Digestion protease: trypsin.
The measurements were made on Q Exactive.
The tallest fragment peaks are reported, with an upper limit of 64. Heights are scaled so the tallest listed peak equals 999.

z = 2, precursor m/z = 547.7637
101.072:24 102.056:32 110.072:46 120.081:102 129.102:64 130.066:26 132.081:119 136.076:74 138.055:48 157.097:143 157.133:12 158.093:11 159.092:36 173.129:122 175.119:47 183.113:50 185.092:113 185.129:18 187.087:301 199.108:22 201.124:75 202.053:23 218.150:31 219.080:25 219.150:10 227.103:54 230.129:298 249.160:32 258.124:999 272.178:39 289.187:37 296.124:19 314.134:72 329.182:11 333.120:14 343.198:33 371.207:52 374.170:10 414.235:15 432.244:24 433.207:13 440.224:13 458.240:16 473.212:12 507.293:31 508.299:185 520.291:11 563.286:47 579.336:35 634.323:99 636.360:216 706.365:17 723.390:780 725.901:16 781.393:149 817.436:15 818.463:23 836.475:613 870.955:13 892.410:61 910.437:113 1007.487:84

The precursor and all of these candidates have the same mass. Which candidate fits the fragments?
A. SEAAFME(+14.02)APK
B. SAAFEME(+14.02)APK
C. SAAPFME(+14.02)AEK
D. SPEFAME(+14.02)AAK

D, which is SPEFAME(+14.02)AAK. In terms of matched b and y ions, the counts are 1 for A, 2 for B, 2 for C and 10 for D.

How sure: probable, 90%
Peak identities: 218.150 y2 | 289.187 y3 | 432.244 y4 | 563.286 y5 | 634.323 y6 | 781.393 y7 | 910.437 y8 | 1007.487 y9 | 185.092 b2 | 314.134 b3 | 129.102 y1-H2O | 201.124 y2-NH3 | 414.235 y4-H2O | 296.124 b3-H2O | 157.097 a2 | 374.170 int PEF | 102.056 immonium E | 120.081 immonium F